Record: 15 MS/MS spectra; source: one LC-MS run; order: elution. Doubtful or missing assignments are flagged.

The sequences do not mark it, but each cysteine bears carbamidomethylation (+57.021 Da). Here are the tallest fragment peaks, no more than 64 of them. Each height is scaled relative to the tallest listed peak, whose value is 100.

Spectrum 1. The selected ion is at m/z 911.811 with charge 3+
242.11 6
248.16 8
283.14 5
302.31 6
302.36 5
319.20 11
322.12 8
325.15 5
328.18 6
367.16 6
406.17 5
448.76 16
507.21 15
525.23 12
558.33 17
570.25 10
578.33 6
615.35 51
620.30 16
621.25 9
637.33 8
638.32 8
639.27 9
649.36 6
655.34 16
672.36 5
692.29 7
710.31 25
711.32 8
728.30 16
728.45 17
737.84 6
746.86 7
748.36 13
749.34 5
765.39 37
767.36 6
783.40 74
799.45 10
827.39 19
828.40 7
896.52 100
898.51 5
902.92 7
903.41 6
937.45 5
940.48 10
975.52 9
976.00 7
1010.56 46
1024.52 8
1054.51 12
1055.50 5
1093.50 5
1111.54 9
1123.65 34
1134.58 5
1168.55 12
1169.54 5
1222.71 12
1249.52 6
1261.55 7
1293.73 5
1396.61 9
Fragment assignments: 896.52 -> y10 | 783.40 -> b8 | 615.35 -> y7 | 1010.56 -> y11 | 765.39 -> b8-H2O | 1123.65 -> y12 | 558.33 -> y6 | 448.76 -> y10++ | 655.34 -> b7 | 1222.71 -> y13 | 525.23 -> b6-NH3 | 1168.55 -> b13 | 319.20 -> y3 | 1111.54 -> b12 | 975.52 -> y22++ | 248.16 -> y2 | 638.32 -> b7-NH3 | 637.33 -> b7-H2O | 367.16 -> b4-NH3 | 242.11 -> int. PGS | 283.14 -> b3
Suggested sequence: QPGTGTLQPGSSGPSSAVLNPALGPAAATK selected as M+1
How sure: 99%
Other possibilities: none
Explained intensity: 58%

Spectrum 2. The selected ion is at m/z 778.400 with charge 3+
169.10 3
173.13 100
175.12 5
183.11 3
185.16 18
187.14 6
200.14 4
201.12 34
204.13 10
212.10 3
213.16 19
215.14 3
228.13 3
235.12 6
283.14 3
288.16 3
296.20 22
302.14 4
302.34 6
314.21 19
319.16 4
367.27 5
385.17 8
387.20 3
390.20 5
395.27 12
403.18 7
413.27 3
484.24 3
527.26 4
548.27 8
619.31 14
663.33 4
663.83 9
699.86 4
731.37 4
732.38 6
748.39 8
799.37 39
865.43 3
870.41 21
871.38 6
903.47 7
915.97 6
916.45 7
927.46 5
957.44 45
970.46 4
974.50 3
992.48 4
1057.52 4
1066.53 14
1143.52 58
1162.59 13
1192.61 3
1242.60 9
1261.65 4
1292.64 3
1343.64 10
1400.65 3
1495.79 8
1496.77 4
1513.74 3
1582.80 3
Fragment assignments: 173.13 -> a2 | 201.12 -> b2 | 619.31 -> y7 | 1066.53 -> y21++ | 1162.59 -> y12 | 204.13 -> y2 | 1495.79 -> y15 | 748.39 -> y15++ | 548.27 -> y6 | 385.17 -> b4-H2O | 403.18 -> b4 | 916.45 -> b9-H2O | 235.12 -> int. PH | 915.97 -> y18++ | 732.38 -> y8 | 390.20 -> y4 | 1057.52 -> y21-H2O++ | 302.14 -> y3-NH3 | 319.16 -> y3 | 1261.65 -> y13 | 699.86 -> y14++ | 527.26 -> b10-H2O++ | 1582.80 -> y16 | 183.11 -> b2-H2O | 865.43 -> y17++ | 484.24 -> b5-H2O | 288.16 -> b3 | 974.50 -> y10
Suggested sequence: TVSDVTFSPHVSTEIIAGTADGK selected as M+1
How sure: 90%
Other possibilities: none
Explained intensity: 44%

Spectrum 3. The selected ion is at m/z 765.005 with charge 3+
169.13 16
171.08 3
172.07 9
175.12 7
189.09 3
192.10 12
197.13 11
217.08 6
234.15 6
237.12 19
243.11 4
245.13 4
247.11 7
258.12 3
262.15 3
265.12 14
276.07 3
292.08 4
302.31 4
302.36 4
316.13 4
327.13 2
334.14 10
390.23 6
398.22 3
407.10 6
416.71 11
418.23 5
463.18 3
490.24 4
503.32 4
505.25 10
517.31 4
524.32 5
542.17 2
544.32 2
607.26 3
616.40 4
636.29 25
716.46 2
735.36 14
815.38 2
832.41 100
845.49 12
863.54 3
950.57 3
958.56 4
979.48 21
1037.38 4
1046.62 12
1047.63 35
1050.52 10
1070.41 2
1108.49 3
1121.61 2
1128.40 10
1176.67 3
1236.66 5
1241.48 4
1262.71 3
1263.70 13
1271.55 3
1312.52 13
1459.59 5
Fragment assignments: 832.41 -> y7 | 636.29 -> y5 | 979.48 -> y8 | 169.13 -> int. PV-CO | 735.36 -> y6 | 1312.52 -> b13 | 197.13 -> int. PV | 416.71 -> y7++ | 505.25 -> y4 | 1128.40 -> b11 | 1050.52 -> y9 | 172.07 -> b2 | 175.12 -> y1 | 1459.59 -> b14 | 243.11 -> b3 | 1241.48 -> b12 | 490.24 -> y8++ | 245.13 -> int. FP | 1108.49 -> y20-H2O++ | 815.38 -> y7-NH3
Suggested sequence: GNAEEEHSGGCLAFPVMSWGR selected as M+2
How sure: 99%
Other possibilities: none
Explained intensity: 52%; Organism: Giardia duodenalis

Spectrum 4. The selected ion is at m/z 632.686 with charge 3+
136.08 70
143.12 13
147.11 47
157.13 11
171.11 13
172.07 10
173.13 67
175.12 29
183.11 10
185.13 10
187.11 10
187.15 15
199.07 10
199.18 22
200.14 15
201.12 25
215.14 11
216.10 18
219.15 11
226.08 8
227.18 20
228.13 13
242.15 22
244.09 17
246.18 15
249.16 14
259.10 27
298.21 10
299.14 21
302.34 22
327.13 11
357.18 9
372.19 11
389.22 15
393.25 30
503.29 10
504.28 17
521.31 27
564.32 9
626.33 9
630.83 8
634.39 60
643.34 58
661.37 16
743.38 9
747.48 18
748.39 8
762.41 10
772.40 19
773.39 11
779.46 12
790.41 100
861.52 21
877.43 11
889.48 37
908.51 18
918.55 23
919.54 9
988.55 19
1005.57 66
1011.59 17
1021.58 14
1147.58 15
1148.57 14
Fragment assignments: 790.41 -> b7 | 1005.57 -> y9 | 634.39 -> y5 | 643.34 -> b6 | 147.11 -> y1 | 889.48 -> b8 | 393.25 -> y3 | 521.31 -> y4 | 259.10 -> int. SGN | 918.55 -> y8 | 242.15 -> int. LQ | 199.18 -> int. LL-CO | 861.52 -> y7 | 227.18 -> int. LL | 772.40 -> b7-H2O | 988.55 -> y9-NH3 | 216.10 -> int. QS | 747.48 -> y6 | 504.28 -> y4-NH3 | 200.14 -> int. NL-CO | 246.18 -> y2 | 389.22 -> int. LQF | 1147.58 -> b11 | 228.13 -> int. NL | 143.12 -> int. GL-CO | 171.11 -> int. GL | 773.39 -> b7-NH3 | 372.19 -> int. SGNL | 172.07 -> int. GN | 187.11 -> int. VS | 762.41 -> a7 | 503.29 -> y9++ | 630.83 -> b12++
Suggested sequence: KGLQSEFVSGNLLQFVK selected as M+2
How sure: 99%
Other possibilities: none
Explained intensity: 61%

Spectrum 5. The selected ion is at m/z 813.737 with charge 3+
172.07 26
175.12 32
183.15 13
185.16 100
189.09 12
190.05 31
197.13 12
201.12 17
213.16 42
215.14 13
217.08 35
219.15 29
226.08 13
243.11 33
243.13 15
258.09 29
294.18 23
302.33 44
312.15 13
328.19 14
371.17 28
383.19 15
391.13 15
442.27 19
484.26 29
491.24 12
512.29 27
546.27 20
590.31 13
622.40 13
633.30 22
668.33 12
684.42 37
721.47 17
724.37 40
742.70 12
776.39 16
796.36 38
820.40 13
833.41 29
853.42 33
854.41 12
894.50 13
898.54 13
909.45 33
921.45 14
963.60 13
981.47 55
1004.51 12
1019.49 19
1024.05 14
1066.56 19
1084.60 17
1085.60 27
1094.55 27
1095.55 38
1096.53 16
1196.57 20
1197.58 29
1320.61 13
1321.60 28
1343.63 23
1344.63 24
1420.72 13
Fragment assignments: 981.47 -> b9 | 724.37 -> b7 | 796.36 -> y6 | 1095.55 -> y8 | 853.42 -> b8 | 909.45 -> y7 | 243.11 -> int. NAG | 1197.58 -> y9 M+1 | 1094.55 -> b10 | 512.29 -> b5 | 1344.63 -> y10 M+1 | 294.18 -> y2 | 1343.63 -> y10 | 633.30 -> y5 | 1196.57 -> y9 | 546.27 -> y4 | 1066.56 -> a10 | 491.24 -> b9++
Suggested sequence: RLNAGPDEQIFTWLYSHDFK selected as M+2
How sure: 99%
Other possibilities: none
Explained intensity: 34%

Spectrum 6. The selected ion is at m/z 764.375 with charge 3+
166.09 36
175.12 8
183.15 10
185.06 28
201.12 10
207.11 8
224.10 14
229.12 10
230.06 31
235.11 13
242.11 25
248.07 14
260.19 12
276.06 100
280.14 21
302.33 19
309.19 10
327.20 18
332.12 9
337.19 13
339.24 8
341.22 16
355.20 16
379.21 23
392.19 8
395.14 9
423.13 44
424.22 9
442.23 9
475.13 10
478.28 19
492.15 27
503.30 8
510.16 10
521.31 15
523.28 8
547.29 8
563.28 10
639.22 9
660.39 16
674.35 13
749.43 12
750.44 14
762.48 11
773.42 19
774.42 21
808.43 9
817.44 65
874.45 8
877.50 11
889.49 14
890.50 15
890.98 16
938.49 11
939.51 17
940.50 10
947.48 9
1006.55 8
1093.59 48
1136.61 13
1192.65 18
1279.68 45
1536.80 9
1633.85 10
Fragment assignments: 276.06 -> b2 | 817.44 -> y15++ | 1093.59 -> y9 | 1279.68 -> y11 | 423.13 -> b3 | 492.15 -> b4-H2O | 242.11 -> int. PGS | 1192.65 -> y10 | 890.98 -> y16++ | 355.20 -> int. PGSI | 521.31 -> y4 | 248.07 -> a2 | 224.10 -> int. PGS-H2O | 235.11 -> int. FS | 260.19 -> y2 | 762.48 -> y6 | 877.50 -> y7 | 1633.85 -> y15 | 510.16 -> b4 | 201.12 -> int. SI | 229.12 -> int. DL | 639.22 -> b5-H2O | 808.43 -> y15-H2O++ | 1536.80 -> y14 | 442.23 -> int. PGSIS | 395.14 -> a3 | 207.11 -> int. FS-CO | 503.30 -> y4-H2O | 1006.55 -> y8 | 547.29 -> y9++
Suggested sequence: CDFSFPGSISVSEDLKNFIK selected as M+1
How sure: 99%
Other possibilities: none
Explained intensity: 55%

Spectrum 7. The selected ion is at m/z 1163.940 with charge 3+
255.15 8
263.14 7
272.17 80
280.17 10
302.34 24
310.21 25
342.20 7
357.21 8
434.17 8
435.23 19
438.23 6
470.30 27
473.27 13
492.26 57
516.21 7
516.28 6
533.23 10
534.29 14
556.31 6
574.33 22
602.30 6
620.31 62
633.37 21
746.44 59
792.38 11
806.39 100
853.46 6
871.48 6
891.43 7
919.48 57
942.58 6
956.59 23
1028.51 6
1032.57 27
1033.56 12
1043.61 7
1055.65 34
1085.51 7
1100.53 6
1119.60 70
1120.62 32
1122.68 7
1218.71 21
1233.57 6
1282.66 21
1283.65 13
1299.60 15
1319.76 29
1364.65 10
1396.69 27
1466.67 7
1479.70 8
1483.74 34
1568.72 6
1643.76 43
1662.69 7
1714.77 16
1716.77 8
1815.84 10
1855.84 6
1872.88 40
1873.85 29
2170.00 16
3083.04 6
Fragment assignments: 806.39 -> y6 | 272.17 -> y2 | 1119.60 -> y9 | 620.31 -> y5 | 746.44 -> b6 | 919.48 -> y7 | 492.26 -> y4 | 1643.76 -> y13 | 1872.88 -> y16 | 1483.74 -> y12 | 1055.65 -> b9 | 1319.76 -> b11 | 1032.57 -> y8 | 1396.69 -> y11 | 470.30 -> int. LKEV | 310.21 -> int. VLP | 956.59 -> b8 | 574.33 -> int. PIVYT | 1218.71 -> b10 | 633.37 -> b5 | 1282.66 -> y10 | 435.23 -> y3 | 2170.00 -> y19 | 1714.77 -> y14 | 534.29 -> b4 | 473.27 -> int. PIVY | 1815.84 -> y15 | 255.15 -> y2-NH3 | 357.21 -> int. KEV | 1085.51 -> y19++ | 342.20 -> int. EVL | 263.14 -> int. VY | 516.28 -> b4-H2O | 1855.84 -> y16-NH3
Suggested sequence: YLKEVLPIVYTPTVGTACSNYSLLWQGYPR selected as M+1
How sure: 99%
Other possibilities: none
Explained intensity: 77%

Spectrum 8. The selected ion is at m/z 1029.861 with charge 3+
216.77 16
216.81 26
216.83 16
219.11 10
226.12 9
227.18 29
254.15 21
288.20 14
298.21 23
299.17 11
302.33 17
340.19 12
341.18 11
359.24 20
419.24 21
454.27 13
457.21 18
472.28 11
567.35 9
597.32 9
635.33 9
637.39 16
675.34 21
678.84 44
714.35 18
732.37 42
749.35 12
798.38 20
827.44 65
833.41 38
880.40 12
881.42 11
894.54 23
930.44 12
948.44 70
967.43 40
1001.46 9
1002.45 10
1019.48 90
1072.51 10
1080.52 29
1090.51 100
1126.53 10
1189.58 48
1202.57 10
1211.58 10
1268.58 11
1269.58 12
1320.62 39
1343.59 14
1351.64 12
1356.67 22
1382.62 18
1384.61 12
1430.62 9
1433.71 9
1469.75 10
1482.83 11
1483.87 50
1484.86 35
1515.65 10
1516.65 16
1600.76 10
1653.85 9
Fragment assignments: 1090.51 -> y11 | 1019.48 -> y10 | 948.44 -> y9 | 1189.58 -> y12 | 732.37 -> y7 | 1320.62 -> y13 | 833.41 -> y8 | 227.18 -> b2 | 298.21 -> b3 | 675.34 -> y6 | 359.24 -> y3 | 714.35 -> y7-H2O | 637.39 -> b6 | 288.20 -> y2 | 340.19 -> int. PLE | 299.17 -> int. NAL | 1002.45 -> y10-NH3 | 1072.51 -> y11-H2O | 1001.46 -> y10-H2O | 597.32 -> int. PLESGI | 1433.71 -> y14
Suggested sequence: LLAPLESGITTDTGVNALMVAADTGSNDALR selected as M+1
How sure: 99%
Other possibilities: none
Explained intensity: 45%

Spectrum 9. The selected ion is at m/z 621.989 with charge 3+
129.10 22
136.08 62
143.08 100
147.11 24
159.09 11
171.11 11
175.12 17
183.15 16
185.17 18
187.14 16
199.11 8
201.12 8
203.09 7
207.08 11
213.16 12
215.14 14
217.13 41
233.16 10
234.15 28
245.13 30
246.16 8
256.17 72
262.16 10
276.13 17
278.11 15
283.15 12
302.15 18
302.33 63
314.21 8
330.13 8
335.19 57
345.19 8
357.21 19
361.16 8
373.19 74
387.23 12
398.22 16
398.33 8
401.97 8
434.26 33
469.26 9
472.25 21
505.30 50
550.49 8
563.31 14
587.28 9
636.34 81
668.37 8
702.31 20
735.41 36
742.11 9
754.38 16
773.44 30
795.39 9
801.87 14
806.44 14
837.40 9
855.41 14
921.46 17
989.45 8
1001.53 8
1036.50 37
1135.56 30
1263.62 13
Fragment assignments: 143.08 -> b1 | 636.34 -> y6 | 373.19 -> int. PFQ | 256.17 -> b2 | 335.19 -> y3 | 505.30 -> y5 | 217.13 -> int. PF-CO | 1036.50 -> y10 | 735.41 -> y7 | 434.26 -> y4 | 1135.56 -> y11 | 245.13 -> int. PF | 234.15 -> y2 | 147.11 -> y1 | 129.10 -> y1-H2O | 472.25 -> int. PFQV | 702.31 -> int. PFQVDD | 357.21 -> b3 | 302.15 -> int. AVM | 921.46 -> y9 | 276.13 -> int. FQ | 187.14 -> int. LT-CO | 754.38 -> y14++ | 215.14 -> int. LT | 806.44 -> y8 | 1263.62 -> y12 | 171.11 -> int. AV | 159.09 -> y3-H2O++ | 199.11 -> int. TP | 201.12 -> int. VT | 330.13 -> int. VDD | 203.09 -> int. MA
Suggested sequence: (carb)-VLTPFQVDDAVMAVTSK
How sure: 85%
Other possibilities: none
Explained intensity: 67%

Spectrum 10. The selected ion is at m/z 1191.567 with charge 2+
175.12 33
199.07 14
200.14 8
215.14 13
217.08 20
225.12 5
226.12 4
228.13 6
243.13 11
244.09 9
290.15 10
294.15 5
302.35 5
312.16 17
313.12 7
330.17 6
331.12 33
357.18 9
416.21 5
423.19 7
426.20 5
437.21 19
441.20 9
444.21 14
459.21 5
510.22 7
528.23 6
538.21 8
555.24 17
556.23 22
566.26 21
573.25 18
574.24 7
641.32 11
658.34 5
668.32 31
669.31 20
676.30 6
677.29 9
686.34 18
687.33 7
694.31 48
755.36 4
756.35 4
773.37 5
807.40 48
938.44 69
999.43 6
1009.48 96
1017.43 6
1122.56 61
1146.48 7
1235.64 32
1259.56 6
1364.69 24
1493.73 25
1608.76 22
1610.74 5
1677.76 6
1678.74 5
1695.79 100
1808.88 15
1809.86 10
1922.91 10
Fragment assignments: 1695.79 -> y14 | 1009.48 -> y8 | 938.44 -> y7 | 1122.56 -> y9 | 807.40 -> y6 | 694.31 -> y5 | 175.12 -> y1 | 331.12 -> int. SEN | 1235.64 -> y10 | 668.32 -> b6-H2O | 1493.73 -> y12 | 1364.69 -> y11 | 1608.76 -> y13 | 556.23 -> b5-NH3 | 566.26 -> y4 | 217.08 -> int. SE | 669.31 -> b6-NH3 | 437.21 -> y3 | 573.25 -> b5 | 686.34 -> b6 | 312.16 -> b3-H2O | 555.24 -> b5-H2O | 1808.88 -> y15 | 199.07 -> int. SE-H2O | 444.21 -> int. LSEN | 215.14 -> a2 | 243.13 -> b2 | 290.15 -> y2 | 1922.91 -> y16 | 244.09 -> int. EN | 357.18 -> int. ENI | 677.29 -> y5-NH3 | 441.20 -> b4-H2O | 200.14 -> int. NI-CO | 1146.48 -> b10 | 313.12 -> int. SEN-H2O | 228.13 -> int. NI | 676.30 -> y5-H2O | 999.43 -> b9-H2O | 1259.56 -> b11 | 330.17 -> b3 | 1677.76 -> y14-H2O | 1017.43 -> b9 | 658.34 -> a6 | 773.37 -> b7 | 225.12 -> b2-H2O | 459.21 -> b4 | 756.35 -> b7-NH3 | 755.36 -> b7-H2O
Suggested sequence: ELSENISDEELLAMIQEFDR selected as M+1
How sure: 99%
Other possibilities: none
Explained intensity: 91%; Organism: Giardia duodenalis

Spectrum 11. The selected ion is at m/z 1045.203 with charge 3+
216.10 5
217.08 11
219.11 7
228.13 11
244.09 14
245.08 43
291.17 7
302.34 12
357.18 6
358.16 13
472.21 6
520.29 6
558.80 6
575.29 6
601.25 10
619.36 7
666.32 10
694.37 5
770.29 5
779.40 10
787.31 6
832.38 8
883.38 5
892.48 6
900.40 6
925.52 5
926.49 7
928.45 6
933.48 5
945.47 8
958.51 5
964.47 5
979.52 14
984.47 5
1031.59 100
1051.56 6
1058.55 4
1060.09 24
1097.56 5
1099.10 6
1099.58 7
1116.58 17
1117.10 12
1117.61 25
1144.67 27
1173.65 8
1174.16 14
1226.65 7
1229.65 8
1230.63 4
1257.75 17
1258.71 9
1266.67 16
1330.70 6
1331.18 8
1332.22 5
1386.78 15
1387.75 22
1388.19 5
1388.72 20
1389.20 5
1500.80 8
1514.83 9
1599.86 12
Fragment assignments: 245.08 -> b2 | 1117.61 -> y21++ M+1 | 1060.09 -> y20++ | 1387.75 -> y13 | 1116.58 -> y10 | 1266.67 -> y24++ | 979.52 -> y9 | 244.09 -> int. NE | 358.16 -> b3 | 1117.10 -> y21++ | 1599.86 -> y15 | 228.13 -> int. LN | 217.08 -> a2 | 779.40 -> y7 | 601.25 -> b5 | 666.32 -> y6 | 1331.18 -> y25++ | 1500.80 -> y14 | 1229.65 -> y11 | 1173.65 -> y22++ | 619.36 -> int. PTAHIV | 291.17 -> y3 | 1330.70 -> y12 | 892.48 -> y8 | 357.18 -> int. ELN | 787.31 -> b7 | 900.40 -> b8 | 472.21 -> b4 | 1051.56 -> y20-NH3++ | 558.80 -> y10++ | 925.52 -> y17++ | 694.37 -> y13++ | 216.10 -> int. NE-CO | 770.29 -> b7-NH3 | 883.38 -> b8-NH3
Suggested sequence: DELNEGELNPTAHIVIGTIHSLLNNFSGK selected as M+1
How sure: 99%
Other possibilities: none
Explained intensity: 53%

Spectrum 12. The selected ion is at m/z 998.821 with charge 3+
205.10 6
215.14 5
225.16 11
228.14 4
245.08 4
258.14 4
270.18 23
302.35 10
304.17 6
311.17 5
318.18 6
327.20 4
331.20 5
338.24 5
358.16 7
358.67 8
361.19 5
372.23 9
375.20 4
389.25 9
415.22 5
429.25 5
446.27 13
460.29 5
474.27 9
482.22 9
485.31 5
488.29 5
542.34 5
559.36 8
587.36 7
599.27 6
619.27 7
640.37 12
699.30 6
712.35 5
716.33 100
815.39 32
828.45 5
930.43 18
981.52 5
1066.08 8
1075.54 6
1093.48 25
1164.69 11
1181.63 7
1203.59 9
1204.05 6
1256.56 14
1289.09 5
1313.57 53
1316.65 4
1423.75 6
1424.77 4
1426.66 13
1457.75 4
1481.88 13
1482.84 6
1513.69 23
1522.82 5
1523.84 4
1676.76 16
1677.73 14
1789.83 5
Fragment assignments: 716.33 -> y5 | 1313.57 -> y10 | 815.39 -> y6 | 1093.48 -> y8 | 270.18 -> b3 | 1513.69 -> y12 | 930.43 -> y7 | 1676.76 -> y13 | 1256.56 -> y9 | 1426.66 -> y11 | 446.27 -> a5 | 482.22 -> y3 | 474.27 -> b5 | 559.36 -> a6 | 358.67 -> y5++ | 619.27 -> y4 | 358.16 -> int. LDE | 587.36 -> b6 | 304.17 -> int. GVF | 699.30 -> y5-NH3 | 318.18 -> int. FGL | 205.10 -> int. FG | 215.14 -> int. TL | 361.19 -> int. GVFG | 828.45 -> b9-H2O | 1789.83 -> y14 | 258.14 -> int. GLS | 245.08 -> int. DE
Suggested sequence: LGVFGLSATLDELYSLGYYDVPHCFR selected as M+2
How sure: 99%
Other possibilities: none
Explained intensity: 65%

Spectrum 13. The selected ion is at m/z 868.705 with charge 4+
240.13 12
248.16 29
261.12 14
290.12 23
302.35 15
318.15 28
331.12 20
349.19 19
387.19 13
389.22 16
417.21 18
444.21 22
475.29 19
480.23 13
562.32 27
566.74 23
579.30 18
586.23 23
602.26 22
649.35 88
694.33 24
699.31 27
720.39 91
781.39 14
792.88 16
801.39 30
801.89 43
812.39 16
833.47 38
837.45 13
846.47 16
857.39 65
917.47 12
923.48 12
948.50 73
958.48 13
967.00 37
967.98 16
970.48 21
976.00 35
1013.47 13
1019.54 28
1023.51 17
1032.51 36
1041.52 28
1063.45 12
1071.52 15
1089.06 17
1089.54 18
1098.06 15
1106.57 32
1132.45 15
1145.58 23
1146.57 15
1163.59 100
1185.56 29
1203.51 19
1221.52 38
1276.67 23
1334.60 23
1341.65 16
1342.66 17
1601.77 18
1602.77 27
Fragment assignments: 1163.59 -> y12 | 720.39 -> y7 | 649.35 -> y6 | 948.50 -> y9 | 833.47 -> y8 | 967.00 -> b18-H2O++ | 1032.51 -> b19-H2O++ | 976.00 -> b18++ | 1106.57 -> y11 | 248.16 -> y2 | 1041.52 -> b19++ | 1019.54 -> y10 | 699.31 -> b6-NH3 | 562.32 -> y5 | 1276.67 -> y13 | 586.23 -> b5-NH3 | 1145.58 -> y12-H2O | 331.12 -> int. GSAD | 475.29 -> y4 | 1089.54 -> y11-NH3 | 1089.06 -> b20-H2O++ | 846.47 -> b15++ | 812.39 -> b7-NH3 | 1098.06 -> b20++ | 1146.57 -> y12-NH3 | 837.45 -> b15-H2O++ | 387.19 -> int. SADL | 923.48 -> b17-H2O++
Suggested sequence: QMSQQILDLLATHVLGDSMLIGSADLASSNLTK selected as M+1
How sure: 90%
Other possibilities: none
Explained intensity: 55%; Organism: Giardia duodenalis

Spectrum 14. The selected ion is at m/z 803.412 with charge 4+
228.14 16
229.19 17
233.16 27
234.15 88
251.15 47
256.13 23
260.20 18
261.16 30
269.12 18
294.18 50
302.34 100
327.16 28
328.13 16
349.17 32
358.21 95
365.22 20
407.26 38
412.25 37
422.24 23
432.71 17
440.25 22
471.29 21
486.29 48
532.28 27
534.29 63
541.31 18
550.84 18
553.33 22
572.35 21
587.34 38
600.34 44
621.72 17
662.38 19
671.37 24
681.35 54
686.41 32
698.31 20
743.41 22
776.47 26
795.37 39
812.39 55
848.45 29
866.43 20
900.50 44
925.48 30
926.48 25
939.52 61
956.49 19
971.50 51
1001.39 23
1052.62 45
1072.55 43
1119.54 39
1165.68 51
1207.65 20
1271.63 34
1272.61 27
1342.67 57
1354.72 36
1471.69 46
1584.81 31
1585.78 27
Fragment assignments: 358.21 -> int. FPL | 234.15 -> y2 | 534.29 -> y5 | 1342.67 -> y12 | 812.39 -> y7 | 681.35 -> y6 | 971.50 -> y17++ | 294.18 -> int. PPV | 600.34 -> int. PLFLE | 1072.55 -> y9 | 795.37 -> b6 | 1119.54 -> b10 | 1271.63 -> y11 | 349.17 -> y3 | 1584.81 -> y14 | 925.48 -> y8 | 671.37 -> int. PLFLEA | 422.24 -> int. PPVAG | 471.29 -> int. PLFL | 365.22 -> int. PPVA | 866.43 -> y15++ | 698.31 -> b5 | 228.14 -> int. VAG
Suggested sequence: YNKEYPPVAGFPLFLEAAQFLMFGKDSK selected as M+3
How sure: 99%
Other possibilities: none
Explained intensity: 44%

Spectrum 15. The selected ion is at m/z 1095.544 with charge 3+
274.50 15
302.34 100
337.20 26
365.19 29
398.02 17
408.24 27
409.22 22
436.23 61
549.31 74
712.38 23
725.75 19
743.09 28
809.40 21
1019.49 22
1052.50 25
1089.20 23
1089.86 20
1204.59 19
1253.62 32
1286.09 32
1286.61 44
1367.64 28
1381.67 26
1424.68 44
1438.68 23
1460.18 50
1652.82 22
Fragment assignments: 549.31 -> b6 | 436.23 -> b5 | 365.19 -> b4 | 1367.64 -> y25++ | 408.24 -> a5 | 1381.67 -> y12 | 337.20 -> a4 | 1052.50 -> y9 | 712.38 -> b7 | 1089.20 -> p-NH3+++ | 1019.49 -> y19++ | 409.22 -> y3 | 809.40 -> y7 | 1204.59 -> y23++
Suggested sequence: LGGHAIYYELGANSNVGGKETVQDTAEVFSR selected as M+2
How sure: 80%
Other possibilities: none

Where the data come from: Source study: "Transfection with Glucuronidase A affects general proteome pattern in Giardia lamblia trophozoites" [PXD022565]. The specimen is from Giardia duodenalis assemblage B. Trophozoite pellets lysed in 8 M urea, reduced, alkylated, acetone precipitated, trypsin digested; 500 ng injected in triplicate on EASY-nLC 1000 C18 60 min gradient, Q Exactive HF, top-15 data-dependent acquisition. Experimental condition: strain: WBC6; material: trophozoites; genotype: wild type (untransfected); medium: modified TYI-S-33. Protease: trypsin. Fragmentation by HCD; spectra measured on Q Exactive HF.